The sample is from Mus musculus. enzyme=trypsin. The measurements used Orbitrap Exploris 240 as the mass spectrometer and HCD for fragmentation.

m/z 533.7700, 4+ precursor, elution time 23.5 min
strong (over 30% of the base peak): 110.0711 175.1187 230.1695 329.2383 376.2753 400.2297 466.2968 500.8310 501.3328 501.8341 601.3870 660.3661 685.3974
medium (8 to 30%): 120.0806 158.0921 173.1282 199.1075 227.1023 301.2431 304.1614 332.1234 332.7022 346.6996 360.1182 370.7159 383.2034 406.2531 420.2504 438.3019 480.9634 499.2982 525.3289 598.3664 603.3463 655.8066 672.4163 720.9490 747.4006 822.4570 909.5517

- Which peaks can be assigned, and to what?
  175.1187: y1
400.2297: y3
499.2982: y4
598.3664: y5
685.3974: y6
822.4570: y7
329.2383: b1
466.2968: b2
346.6996: b4++
655.8066: b10++
158.0921: y1-NH3
383.2034: y3-NH3
301.2431: a1
438.3019: a2
199.1075: int. PE-CO
227.1023: int. PE
110.0711: imm. H
230.1695: cleaved tag

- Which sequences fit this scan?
  (tmt)-VHPESSEGEEHSVVPQR
Assignment confidence: 99%

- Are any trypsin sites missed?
  It has none.

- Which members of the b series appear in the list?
  b1, b2, b4 and b10.

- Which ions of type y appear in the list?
  y1, y3, y4, y5, y6 and y7.